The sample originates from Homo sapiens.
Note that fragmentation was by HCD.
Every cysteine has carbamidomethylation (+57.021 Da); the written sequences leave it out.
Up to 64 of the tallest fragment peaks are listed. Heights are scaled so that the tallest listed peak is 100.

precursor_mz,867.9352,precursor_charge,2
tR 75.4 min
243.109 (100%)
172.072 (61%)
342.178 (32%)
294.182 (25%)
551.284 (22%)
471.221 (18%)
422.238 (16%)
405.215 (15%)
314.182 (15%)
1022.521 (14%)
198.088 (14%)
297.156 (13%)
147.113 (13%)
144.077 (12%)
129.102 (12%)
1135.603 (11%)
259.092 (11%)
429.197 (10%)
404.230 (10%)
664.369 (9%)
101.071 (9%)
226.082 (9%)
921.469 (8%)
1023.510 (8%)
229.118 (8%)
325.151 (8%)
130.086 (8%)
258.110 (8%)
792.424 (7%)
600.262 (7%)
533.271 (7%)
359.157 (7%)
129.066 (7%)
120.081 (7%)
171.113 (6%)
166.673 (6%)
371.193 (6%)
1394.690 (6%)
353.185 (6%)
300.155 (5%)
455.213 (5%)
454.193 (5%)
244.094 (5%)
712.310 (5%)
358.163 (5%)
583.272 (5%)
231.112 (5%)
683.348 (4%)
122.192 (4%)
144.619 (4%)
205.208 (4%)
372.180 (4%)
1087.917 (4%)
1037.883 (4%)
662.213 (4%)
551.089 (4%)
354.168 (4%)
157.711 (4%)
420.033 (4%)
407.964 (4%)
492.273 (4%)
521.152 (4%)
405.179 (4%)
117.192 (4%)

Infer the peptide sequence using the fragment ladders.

The precursor sits at m/z 867.9352 with charge 2+, so the neutral mass is 1733.856 Da.

y series read C-terminus first; origin at water plus a proton (19.018):
y1 147.113: +128.095 = K
y2 294.182: +147.069 = F
y3 422.238: +128.056 = Q
y4 551.284: +129.046 = E
y5 664.369: +113.085 = L/I
y6 792.424: +128.055 = Q
y7 921.469: +129.045 = E
y8 1022.521: +101.052 = T
y9 1135.603: +113.082 = L/I
Intact peptide (MH+) less the final y ion: 599.26 = unidentified residues

b fragments, read from the N-terminus, starting with one proton (1.007):
b? 172.072: +171.065 = possibly G + N
b? 243.109: +71.037 = A
b? 342.178: +99.069 = V
b? 471.221: +129.043 = E
b? 600.262: +129.041 = E

These steps get as far as {171.065}AVEELTEQLEQFK, leaving the gaps open. L is written for L/I.

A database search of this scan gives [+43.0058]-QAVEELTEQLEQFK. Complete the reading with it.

Gap 171.065 -> [+43.0058]-Q (171.064)
Its calculated mass is 1733.847 Da, and the precursor gives 1733.856.

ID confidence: 99%
Identified fragments:
101.071 → imm(Q)
120.081 → imm(F)
129.102 → y1-H2O
130.086 → y1-NH3
144.077 → a1
147.113 → y1
171.113 → internal-AV
172.072 → b1
226.082 → b2-NH3
229.118 → internal-VE
243.109 → b2
258.110 → internal-EQ
259.092 → internal-EE
294.182 → y2
300.155 → internal-AVE
314.182 → a3
325.151 → b3-NH3
342.178 → b3
353.185 → internal-EQL-H2O
354.168 → internal-EEL-H2O
358.163 → internal-VEE
359.157 → internal-TEQ
371.193 → internal-EQL
372.180 → internal-EEL
404.230 → y3-H2O
405.179 → internal-EQF
405.215 → y3-NH3
422.238 → y3
429.197 → internal-AVEE
454.193 → b4-NH3
471.221 → b4
533.271 → y4-H2O
551.284 → y4
600.262 → b5
664.369 → y5
792.424 → y6
921.469 → y7
1022.521 → y8
1135.603 → y9